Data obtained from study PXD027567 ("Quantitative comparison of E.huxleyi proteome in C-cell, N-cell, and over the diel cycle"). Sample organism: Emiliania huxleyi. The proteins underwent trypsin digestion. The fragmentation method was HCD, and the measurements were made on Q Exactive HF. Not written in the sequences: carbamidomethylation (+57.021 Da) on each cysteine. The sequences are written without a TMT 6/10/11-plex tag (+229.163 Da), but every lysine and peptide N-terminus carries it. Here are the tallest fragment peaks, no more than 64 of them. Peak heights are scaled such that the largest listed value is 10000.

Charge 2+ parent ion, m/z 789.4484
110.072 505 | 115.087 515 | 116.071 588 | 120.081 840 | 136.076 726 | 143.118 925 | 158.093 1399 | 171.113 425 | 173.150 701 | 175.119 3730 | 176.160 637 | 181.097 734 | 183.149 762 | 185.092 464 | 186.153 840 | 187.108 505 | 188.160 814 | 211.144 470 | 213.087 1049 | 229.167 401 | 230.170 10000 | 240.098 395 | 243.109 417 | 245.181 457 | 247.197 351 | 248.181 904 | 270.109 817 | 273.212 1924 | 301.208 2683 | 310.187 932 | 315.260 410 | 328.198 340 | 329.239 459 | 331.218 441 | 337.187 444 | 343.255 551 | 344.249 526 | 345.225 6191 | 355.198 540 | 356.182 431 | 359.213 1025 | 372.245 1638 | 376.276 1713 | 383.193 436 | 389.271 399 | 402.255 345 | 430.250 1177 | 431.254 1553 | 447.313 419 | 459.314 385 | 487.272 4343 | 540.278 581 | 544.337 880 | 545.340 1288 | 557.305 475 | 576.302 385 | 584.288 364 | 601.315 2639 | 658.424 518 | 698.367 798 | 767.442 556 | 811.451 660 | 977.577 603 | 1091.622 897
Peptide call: AADNPLPLPDGLR
Match probability: 0.99
Close rivals: none found
Modifications: only the fixed ones | Mass error: +2.9 ppm | Explained intensity: 65% | Cleavages seen: 9 of 12 | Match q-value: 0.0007
Fragment assignments: 143.118 internal GL-28, 158.093 y1-17, 171.113 internal GL, 175.119 y1, 183.149 internal PL-28, 185.092 internal PD-28, 211.144 internal PL, 213.087 internal PD, 230.170 tag ion, 270.109 internal PDG, 273.212 a1, 301.208 b1, 328.198 y3-17, 344.249 a2, 345.225 y3, 372.245 b2, 383.193 internal LPDG, 487.272 b3, 540.278 y5-17, 557.305 y5, 584.288 b4-17, 601.315 b4, 698.367 b5, 767.442 y7, 811.451 b6, 977.577 y9, 1091.622 y10